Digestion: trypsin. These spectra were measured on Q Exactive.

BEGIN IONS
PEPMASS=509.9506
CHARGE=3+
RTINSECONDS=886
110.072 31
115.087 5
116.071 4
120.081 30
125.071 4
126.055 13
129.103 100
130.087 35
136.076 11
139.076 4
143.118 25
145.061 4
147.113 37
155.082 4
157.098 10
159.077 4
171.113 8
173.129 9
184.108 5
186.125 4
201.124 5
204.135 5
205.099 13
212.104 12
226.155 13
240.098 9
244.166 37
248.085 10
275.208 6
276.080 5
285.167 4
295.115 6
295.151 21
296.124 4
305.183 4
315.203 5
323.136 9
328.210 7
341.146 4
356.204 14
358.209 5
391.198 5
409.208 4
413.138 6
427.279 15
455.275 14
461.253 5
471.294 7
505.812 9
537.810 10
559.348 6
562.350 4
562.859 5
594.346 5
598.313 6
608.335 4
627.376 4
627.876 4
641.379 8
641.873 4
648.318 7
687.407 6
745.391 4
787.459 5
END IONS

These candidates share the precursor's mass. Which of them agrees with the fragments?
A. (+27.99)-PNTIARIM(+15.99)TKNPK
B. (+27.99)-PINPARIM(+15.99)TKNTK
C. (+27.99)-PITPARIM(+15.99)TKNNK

Selected: A, (+27.99)-PNTIARIM(+15.99)TKNPK. b and y ions with a match: 8 for A, 2 for B and 2 for C.

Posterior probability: 90%
Matched peaks: b1 = 126.055 | y1-18 = 129.103 | y1-17 = 130.087 | y1 = 147.113 | a2 = 212.104 | y2-18 = 226.155 | b2 = 240.098 | y2 = 244.166 | b3-18 = 323.136 | b3 = 341.146 | y3 = 358.209 | y9-64^2+ = 505.812 | y9^2+ = 537.810 | y10-64^2+ = 562.350 | y10^2+ = 594.346